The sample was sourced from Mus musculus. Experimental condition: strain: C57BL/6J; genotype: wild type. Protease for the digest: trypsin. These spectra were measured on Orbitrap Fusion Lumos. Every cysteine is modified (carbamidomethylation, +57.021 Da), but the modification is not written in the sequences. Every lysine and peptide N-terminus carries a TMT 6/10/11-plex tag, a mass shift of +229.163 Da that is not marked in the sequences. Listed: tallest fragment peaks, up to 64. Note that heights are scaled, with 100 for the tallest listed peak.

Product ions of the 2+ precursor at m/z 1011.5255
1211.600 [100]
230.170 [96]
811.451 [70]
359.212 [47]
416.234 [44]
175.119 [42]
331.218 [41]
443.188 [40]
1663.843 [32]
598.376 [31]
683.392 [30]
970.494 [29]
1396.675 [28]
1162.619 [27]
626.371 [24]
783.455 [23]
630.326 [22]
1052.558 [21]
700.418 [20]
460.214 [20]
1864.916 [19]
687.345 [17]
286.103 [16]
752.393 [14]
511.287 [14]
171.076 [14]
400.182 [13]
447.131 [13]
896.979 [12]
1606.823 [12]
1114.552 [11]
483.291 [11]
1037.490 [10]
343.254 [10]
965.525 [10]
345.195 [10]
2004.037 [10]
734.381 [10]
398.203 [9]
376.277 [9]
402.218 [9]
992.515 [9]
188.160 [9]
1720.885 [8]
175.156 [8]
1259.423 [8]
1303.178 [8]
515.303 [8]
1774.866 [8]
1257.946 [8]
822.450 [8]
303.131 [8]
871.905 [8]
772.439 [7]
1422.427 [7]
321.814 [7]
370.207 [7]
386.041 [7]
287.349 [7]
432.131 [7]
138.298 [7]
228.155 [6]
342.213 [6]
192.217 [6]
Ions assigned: y1 = 175.12 | y4 = 460.21 | y6 = 630.33 | y7 = 687.35 | y10 = 970.49 | y12 = 1114.55 | y13 = 1211.60 | y15 = 1396.68 | y17 = 1606.82 | y18 = 1663.84 | b1 = 359.21 | b2 = 416.23 | b4 = 626.37 | b5 = 683.39 | b6 = 811.45 | b8 = 965.53 | b9 = 1052.56 | y4-NH3 = 443.19 | a1 = 331.22 | a4 = 598.38 | a6 = 783.46 | internal P[Oxidation]G = 171.08 | internal P[Oxidation]GD = 286.10 | internal P[Oxidation]GLGG = 398.20 | internal P[Oxidation]GLGGL = 511.29 | cleaved tag = 230.17
Hits:
1. EGPLGQPGSP[Oxidation]GLGGLP[Oxidation]GDR, fair